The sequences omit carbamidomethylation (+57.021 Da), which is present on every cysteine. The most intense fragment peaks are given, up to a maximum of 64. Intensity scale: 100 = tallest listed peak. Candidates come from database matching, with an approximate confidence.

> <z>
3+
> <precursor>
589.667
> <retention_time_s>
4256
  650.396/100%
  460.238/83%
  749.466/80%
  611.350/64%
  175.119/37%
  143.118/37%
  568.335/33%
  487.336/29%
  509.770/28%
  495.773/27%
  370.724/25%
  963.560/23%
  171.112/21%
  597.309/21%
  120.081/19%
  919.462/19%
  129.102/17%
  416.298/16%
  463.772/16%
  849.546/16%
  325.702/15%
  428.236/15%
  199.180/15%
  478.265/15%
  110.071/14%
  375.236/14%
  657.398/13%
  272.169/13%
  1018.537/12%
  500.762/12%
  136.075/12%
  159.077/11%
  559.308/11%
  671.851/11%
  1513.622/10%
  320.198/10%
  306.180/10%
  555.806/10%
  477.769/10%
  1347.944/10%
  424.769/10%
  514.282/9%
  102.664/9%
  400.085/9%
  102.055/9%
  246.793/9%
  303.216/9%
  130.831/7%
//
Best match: RKTVTAM(ox)DVVYALKR [high]
Chemical formula: C77H135N23O22S
Cleavages seen: 9 of 14
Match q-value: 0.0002
Precursor neutral mass: 1765.979 Da
Explained peaks:
- imm(Y), 136.075
- y1+, 175.119
- y2+, 303.216
- b6-H2O++, 320.198
- y5++, 325.702
- y6++, 375.236
- y3+, 416.298
- y7++, 424.769
- b8++, 460.238
- y4+, 487.336
- b9-H2O++, 500.762
- b9++, 509.770
- y9++, 555.806
- b10++, 559.308
- parent-CH4SO+++, 568.335
- y5+, 650.396
- b6+, 657.398
- y6+, 749.466
- b8+, 919.462
- y8+, 963.560
- b9+, 1018.537

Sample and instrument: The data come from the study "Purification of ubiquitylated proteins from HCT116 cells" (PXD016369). Sample from Homo sapiens. Conditions of this sample: strain: HCT116; material: cells; health: colon carcinoma; treatment: untreated; dose: 0 M; time: 0 min; extract: di-Gly peptide enrichment of TUBE-captured ubiquitylated proteins. Protease used: trypsin. Source instrument: Q Exactive.